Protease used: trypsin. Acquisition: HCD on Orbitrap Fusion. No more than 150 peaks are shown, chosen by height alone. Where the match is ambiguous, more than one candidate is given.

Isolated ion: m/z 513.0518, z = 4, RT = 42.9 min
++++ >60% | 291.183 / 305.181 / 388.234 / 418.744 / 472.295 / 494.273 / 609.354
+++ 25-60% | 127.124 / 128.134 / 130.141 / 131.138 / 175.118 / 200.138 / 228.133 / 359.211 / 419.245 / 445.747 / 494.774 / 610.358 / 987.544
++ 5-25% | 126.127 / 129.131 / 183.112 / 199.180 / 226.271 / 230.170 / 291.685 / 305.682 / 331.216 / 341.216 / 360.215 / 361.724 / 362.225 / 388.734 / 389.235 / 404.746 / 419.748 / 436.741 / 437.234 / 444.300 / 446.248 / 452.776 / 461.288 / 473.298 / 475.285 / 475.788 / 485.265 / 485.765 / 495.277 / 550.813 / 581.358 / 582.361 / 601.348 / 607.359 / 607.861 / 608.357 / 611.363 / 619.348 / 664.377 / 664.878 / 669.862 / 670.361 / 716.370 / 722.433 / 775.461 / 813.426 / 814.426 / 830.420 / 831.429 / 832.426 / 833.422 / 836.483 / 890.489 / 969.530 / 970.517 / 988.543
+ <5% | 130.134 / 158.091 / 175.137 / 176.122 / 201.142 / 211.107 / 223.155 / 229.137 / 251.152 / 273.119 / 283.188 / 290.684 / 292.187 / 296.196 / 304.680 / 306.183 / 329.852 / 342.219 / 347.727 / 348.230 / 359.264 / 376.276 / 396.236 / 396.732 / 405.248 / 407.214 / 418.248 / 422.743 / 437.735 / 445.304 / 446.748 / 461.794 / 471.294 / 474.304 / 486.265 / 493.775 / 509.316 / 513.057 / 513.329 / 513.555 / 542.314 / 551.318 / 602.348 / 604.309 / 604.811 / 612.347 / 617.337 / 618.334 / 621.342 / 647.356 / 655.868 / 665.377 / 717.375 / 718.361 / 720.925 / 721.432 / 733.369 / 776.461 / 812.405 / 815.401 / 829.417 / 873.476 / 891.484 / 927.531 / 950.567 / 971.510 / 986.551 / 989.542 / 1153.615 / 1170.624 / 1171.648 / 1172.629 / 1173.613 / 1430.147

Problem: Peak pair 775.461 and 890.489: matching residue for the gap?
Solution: They sit 115.028 apart, and that matches asparagine (N) with deamidation (residue mass 115.027).

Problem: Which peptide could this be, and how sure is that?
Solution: (tmt)-ELHINLIPN(deam)K(tmt)QDR [high]

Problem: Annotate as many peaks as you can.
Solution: 126.127 tag reporter, 127.124 tag reporter, 128.134 tag reporter, 129.131 tag reporter, 130.134 tag reporter, 130.141 tag reporter, 131.138 tag reporter, 158.091 y(1)-NH3, 175.118 y(1), 176.122 y(1) M+1, 200.138 internal IN-CO, 201.142 internal IN-CO M+1, 223.155 internal LH-CO, 228.133 internal IN, 229.137 internal IN M+1, 230.170 tag ion, 251.152 internal LH, 273.119 y(2)-NH3, 305.181 b(3)++, 305.682 b(3)++ M+1, 306.183 b(3)++ M+2, 329.852 y(6)+++, 331.216 a(1), 341.216 internal INL, 342.219 internal INL M+1, 359.211 b(1), 360.215 b(1) M+1, 361.724 b(4)++, 362.225 b(4)++ M+1, 388.234 y(4)++, 388.734 y(4)++ M+1, 389.235 y(4)++ M+2, 418.744 b(5)++, 419.245 b(5)++ M+1, 419.748 b(5)++ M+2, 436.741 y(5)-H2O++, 437.234 y(5)-NH3++, 437.735 y(5)-NH3++ M+1, 444.300 a(2), 445.304 a(2) M+1, 445.747 y(5)++, 446.248 y(5)++ M+1, 446.748 y(5)++ M+2, 472.295 b(2), 473.298 b(2) M+1, 474.304 b(2) M+2, 475.285 b(6)++, 475.788 b(6)++ M+1, 485.265 y(6)-H2O++, 485.765 y(6)-NH3++, 486.265 y(6)-NH3++ M+1, 494.273 y(6)++, 494.774 y(6)++ M+1, 495.277 y(6)++ M+2, 550.813 y(7)++, 551.318 y(7)++ M+1, 581.358 a(3), 582.361 a(3) M+1, 601.348 internal N(deam)K(tmt)Q, 602.348 internal N(deam)K(tmt)Q M+1, 607.359 y(8)++, 607.861 y(8)++ M+1, 609.354 b(3), 610.358 b(3) M+1, 611.363 b(3) M+2, 655.868 y(9)-NH3++, 664.377 y(9)++, 664.878 y(9)++ M+1, 665.377 y(9)++ M+2, 716.370 internal N(deam)K(tmt)QD, 717.375 internal N(deam)K(tmt)QD M+1, 720.925 y(10)++, 721.432 y(10)++ M+1, 722.433 b(4), 775.461 y(4), 776.461 y(4) M+1, 813.426 internal PN(deam)K(tmt)QD, 814.426 internal PN(deam)K(tmt)QD M+1, 836.483 b(5), 890.489 y(5), 969.530 y(6)-H2O, 970.517 y(6)-NH3, 987.544 y(6), 988.543 y(6) M+1, 989.542 y(6) M+2

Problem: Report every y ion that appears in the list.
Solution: y1, y4, y5, y6, y7, y8, y9 and y10.

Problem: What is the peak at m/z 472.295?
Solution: m/z 472.295 is assigned as b(2), that is, the first 2 residues (EL), charge 1+.

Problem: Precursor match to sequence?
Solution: Since the calculated m/z is 513.0519, the error works out to -0.2 ppm.